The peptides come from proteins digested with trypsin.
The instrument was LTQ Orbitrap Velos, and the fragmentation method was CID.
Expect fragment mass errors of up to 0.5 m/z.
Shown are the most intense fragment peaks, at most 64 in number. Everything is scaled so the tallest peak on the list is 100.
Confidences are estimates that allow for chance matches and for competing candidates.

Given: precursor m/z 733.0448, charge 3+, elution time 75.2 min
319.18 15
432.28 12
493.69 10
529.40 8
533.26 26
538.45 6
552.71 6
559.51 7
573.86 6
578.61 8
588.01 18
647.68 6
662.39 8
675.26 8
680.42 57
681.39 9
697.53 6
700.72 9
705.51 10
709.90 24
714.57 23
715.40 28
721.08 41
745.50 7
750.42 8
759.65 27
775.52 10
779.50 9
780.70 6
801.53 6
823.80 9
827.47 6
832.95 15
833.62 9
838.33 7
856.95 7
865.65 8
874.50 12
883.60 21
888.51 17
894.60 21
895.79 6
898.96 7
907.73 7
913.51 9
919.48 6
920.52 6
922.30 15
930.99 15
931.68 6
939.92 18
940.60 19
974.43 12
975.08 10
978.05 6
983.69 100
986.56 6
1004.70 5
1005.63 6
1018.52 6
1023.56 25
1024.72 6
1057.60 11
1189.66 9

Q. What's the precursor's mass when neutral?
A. That works out to 2196.113 Da: (m/z − 1.00728) × 3.

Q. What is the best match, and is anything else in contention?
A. ELEKPFLM(ox)AVEDVFTISGR
Confidence: high

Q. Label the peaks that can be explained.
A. y3 +SGR (319.18) | y4 +I (432.28) | y5 +T (533.26) | y6 +F (680.42) | y7 +V (779.50) | y8 +D (894.60) | y9 +E (1023.56) | y16^2 (913.51) | y17^2 +E (978.05) | b9^2 (538.45) | b10^2 +V (588.01) | b12^2 +ED (709.90) | b13^2 +V (759.65) | b14^2 +F (832.95) | b15^2 +T (883.60) | b16^2 +I (939.92) | b17^2 +S (983.69) | b8-18 (986.56) | b9-18 (1057.60) | b9-18^2 (529.40) | b13-18^2 (750.42) | b15-18^2 (874.50) | b16-18^2 (930.99) | y6+i (681.39) | y8+i (895.79) | y9+i (1024.72)

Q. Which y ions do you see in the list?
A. y3, y4, y5, y6, y7, y8, y9, y16 and y17.